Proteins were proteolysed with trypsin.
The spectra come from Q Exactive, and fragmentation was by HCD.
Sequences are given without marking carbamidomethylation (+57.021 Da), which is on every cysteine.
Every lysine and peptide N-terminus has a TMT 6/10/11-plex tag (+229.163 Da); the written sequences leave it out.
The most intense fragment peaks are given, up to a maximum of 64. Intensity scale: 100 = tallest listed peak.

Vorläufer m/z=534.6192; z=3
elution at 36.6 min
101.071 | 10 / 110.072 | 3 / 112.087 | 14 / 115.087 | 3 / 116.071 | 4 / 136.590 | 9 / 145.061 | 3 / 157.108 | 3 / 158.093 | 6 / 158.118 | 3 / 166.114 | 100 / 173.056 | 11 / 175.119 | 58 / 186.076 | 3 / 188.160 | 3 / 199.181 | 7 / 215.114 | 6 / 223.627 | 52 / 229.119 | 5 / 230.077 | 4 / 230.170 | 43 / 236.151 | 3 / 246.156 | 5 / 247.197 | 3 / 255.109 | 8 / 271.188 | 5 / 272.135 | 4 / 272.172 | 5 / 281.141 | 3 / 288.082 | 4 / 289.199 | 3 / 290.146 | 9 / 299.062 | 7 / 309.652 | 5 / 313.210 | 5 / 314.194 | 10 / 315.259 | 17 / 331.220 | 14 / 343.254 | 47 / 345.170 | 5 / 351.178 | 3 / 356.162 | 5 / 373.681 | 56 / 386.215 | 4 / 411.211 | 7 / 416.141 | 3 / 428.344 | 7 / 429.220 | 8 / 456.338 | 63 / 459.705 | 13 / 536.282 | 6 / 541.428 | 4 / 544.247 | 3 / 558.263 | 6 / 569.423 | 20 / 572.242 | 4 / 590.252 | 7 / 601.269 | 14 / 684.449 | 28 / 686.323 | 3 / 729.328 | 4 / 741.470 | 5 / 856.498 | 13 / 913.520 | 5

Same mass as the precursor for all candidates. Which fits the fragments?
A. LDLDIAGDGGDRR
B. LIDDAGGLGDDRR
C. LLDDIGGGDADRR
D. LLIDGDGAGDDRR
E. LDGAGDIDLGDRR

The answer is D, LLIDGDGAGDDRR. Tally of matched b and y ions: 5 for A, 8 for B, 10 for C, 16 for D and 5 for E.

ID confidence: almost certain, 99%
Peak labels:
112.09,immonium R-NH3
145.06,int. DG-CO
157.11,y1-H2O
158.09,y1-NH3
166.11,y2²⁺
173.06,int. DG
175.12,y1
215.11,y3-NH3²⁺
223.63,y3²⁺
229.12,int. ID
230.08,int. GDG
230.17,cleaved tag
272.14,y4-H2O²⁺
281.14,y4²⁺
288.08,int. DGD
309.65,y5²⁺
313.21,y2-H2O
314.19,y2-NH3
315.26,a1
331.22,y2
343.25,b1
345.17,y6²⁺
373.68,y7²⁺
428.34,a2
429.22,y3-NH3
456.34,b2
459.71,y9²⁺
541.43,a3
544.25,y4-NH3
569.42,b3
601.27,y5-NH3
684.45,b4
729.33,y7-NH3
741.47,b5
856.50,b6
913.52,b7